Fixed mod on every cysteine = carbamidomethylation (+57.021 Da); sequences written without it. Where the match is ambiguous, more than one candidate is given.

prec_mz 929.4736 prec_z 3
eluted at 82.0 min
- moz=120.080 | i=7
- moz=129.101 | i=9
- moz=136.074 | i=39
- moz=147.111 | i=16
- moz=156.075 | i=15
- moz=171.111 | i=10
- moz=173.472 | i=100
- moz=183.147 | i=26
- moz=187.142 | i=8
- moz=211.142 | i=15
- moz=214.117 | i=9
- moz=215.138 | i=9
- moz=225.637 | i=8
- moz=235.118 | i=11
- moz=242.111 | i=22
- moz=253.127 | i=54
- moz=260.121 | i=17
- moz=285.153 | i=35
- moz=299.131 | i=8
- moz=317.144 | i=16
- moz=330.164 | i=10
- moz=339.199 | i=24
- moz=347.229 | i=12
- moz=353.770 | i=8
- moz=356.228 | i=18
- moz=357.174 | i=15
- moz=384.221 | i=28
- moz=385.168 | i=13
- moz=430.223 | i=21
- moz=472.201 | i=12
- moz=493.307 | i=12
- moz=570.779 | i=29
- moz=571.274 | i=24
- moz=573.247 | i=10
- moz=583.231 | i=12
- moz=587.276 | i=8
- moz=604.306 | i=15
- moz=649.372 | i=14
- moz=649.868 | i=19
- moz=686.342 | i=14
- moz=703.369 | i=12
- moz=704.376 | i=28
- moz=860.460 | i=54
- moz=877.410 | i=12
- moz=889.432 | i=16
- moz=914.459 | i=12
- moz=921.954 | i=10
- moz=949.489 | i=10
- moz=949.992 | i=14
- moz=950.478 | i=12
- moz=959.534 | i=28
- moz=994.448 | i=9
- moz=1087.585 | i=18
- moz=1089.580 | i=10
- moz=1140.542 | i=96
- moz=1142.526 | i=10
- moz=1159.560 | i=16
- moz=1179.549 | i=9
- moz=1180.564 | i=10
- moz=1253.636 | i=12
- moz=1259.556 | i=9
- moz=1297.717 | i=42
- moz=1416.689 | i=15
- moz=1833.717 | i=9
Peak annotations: 147.111 is y1 | 347.229 is y3 | 704.376 is y6 | 860.460 is y8 | 959.534 is y9 | 1087.585 is y10 | 1297.717 is y12 | 649.372 is y12++ | 949.489 is y18++ | 171.111 is b2 | 285.153 is b3 | 384.221 is b4 | 604.306 is b6 | 703.369 is b7 | 889.432 is b9 | 129.101 is y1-H2O | 215.138 is y4-NH3++ | 587.276 is b6-NH3 | 686.342 is b7-NH3 | 356.228 is a4 | 214.117 is internal GVG | 330.164 is internal EVT | 339.199 is internal PIQ | 385.168 is internal EPSA | 472.201 is internal PSAES | 136.074 is Y immonium | 649.868 is y12++ M+1 | 949.992 is y18++ M+1
Likeliest peptide: AVNVYGVGEPSAESEPIQVGVEEVTVK
Estimated confidence: 0.99
Alternatives: nothing close
Modified residues: none | Elemental formula: C122H196N30O44 | Monoisotopic mass: 2785.4022 Da | Matched intensity: 44% | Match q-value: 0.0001 | Species: Labeo rohita | Order not shown by the fragments: A1-V2, Y5-G6, G8-E9, P10-E15, P16-I17, G20-V21, E22-V24, T25-V26

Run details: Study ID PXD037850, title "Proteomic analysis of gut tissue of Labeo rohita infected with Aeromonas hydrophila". The sample was taken from Labeo rohita. Recorded for this sample: material: intestine tissue; treatment: vehicle (PBS injection); time: 48 hours post infection. Protease for the digest: trypsin. MS2 spectra: HCD, acquired on Orbitrap Fusion.